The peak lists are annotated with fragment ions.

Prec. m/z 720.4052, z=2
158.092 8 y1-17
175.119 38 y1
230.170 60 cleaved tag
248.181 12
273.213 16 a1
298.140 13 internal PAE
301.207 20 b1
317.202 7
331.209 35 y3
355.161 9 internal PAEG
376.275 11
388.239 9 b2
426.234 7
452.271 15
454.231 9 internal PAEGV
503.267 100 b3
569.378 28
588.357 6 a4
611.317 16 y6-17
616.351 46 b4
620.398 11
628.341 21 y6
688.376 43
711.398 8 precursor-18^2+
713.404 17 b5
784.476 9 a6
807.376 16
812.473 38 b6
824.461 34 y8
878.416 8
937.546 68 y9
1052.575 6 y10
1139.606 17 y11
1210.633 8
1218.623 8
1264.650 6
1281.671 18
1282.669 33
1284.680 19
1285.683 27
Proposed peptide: (+229.16)-ASDLPVPAEGVR [0.99]
Monoisotopic mass: 1438.7983 Da | Precursor mass error: -1.7 ppm | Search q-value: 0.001 | Measured neutral mass: 1438.796 Da | Peptide ends: one end was not made by the enzyme | Residues whose order the peaks leave open: P7-E9, G10-V11

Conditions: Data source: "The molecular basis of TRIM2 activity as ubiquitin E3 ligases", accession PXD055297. The study's record names Homo sapiens and Mus musculus. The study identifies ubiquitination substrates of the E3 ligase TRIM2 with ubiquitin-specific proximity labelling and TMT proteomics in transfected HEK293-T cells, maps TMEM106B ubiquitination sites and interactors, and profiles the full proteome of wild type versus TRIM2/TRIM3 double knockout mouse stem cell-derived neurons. Sample conditions: method: TMT isobaric labelling, high pH reversed-phase fractionation, nanoLC-MS/MS DDA; fraction: fraction 7. The protease here was trypsin. Fragmentation was carried out by HCD.